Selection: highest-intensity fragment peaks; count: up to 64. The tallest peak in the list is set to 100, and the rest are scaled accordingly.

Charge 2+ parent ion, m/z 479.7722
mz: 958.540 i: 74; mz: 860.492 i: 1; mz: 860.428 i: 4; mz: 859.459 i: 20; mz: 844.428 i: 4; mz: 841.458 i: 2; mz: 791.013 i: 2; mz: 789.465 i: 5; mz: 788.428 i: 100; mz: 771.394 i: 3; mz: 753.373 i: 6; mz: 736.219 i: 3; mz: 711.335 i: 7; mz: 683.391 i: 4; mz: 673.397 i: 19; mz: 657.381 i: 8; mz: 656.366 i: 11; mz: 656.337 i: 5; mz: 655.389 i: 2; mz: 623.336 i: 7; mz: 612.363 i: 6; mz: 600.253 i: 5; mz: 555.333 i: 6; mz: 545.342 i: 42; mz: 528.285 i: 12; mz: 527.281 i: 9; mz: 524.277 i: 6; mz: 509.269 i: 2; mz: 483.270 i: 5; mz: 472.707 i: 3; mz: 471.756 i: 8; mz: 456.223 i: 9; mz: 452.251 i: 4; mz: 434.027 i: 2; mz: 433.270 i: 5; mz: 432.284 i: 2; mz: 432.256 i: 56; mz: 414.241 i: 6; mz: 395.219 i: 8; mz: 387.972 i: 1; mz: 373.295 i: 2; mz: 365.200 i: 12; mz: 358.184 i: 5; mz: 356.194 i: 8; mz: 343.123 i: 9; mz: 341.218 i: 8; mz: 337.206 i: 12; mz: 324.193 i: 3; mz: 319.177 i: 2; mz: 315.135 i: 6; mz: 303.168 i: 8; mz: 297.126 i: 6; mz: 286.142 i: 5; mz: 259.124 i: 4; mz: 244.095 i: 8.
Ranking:
1) VADQLLSGR | 0.99
Molecular formula: C40H71N13O14
Monoisotopic mass: 957.5243 Da
Precursor mass error: +5.7 ppm
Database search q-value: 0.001
From protein: Acyl-coenzyme A oxidase (CHLRE_11g467350v5, A0A2K3D821)
Residues: 295-303
Neutral mass: 957.530 Da
Order taken from the database: S7-R9
Peak annotations:
m/z 244.095: internal DQ
m/z 286.142: b3+
m/z 319.177: y3+
m/z 337.206: y6++
m/z 414.241: y4-H2O+
m/z 432.256: y4+
m/z 509.269: b5-H2O+
m/z 527.281: b5+
m/z 545.342: y5+
m/z 623.336: b6-NH3+
m/z 655.389: y6-H2O+
m/z 656.366: y6-NH3+
m/z 673.397: y6+
m/z 771.394: y7-NH3+
m/z 788.428: y7+
m/z 841.458: y8-H2O+
m/z 859.459: y8+
m/z 958.540: precursor+

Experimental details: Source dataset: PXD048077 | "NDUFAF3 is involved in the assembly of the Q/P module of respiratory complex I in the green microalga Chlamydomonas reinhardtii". organism=Chlamydomonas reinhardtii. Recorded for this sample: material: purified mitochondria; extract: immunoprecipitation eluate. The digestion used trypsin. Mass spectrometer used: Q Exactive.